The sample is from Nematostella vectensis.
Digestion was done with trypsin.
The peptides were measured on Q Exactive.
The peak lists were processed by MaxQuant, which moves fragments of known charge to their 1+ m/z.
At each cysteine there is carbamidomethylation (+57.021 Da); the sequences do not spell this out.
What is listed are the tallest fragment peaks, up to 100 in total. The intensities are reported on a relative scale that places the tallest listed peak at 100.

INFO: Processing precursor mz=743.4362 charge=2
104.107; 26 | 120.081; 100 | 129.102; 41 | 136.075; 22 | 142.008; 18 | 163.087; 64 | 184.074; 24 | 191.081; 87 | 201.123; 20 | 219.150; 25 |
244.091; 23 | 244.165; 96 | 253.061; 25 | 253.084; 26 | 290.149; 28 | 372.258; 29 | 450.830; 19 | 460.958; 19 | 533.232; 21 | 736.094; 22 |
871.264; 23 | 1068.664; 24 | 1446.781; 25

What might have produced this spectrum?
1. [Carbamyl]-FVQDIIELLKPK | 0.85

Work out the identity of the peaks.
120.081 immonium F, 129.102 y1-18, 163.087 a1, 191.081 b1, 244.091 int QD, 244.165 y2, 290.149 b2, 372.258 y3, 533.232 b4, 1068.664 y9

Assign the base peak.
At m/z 120.081 the ion is immonium F, which denotes the immonium ion of phenylalanine.

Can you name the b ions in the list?
b1, b2 and b4.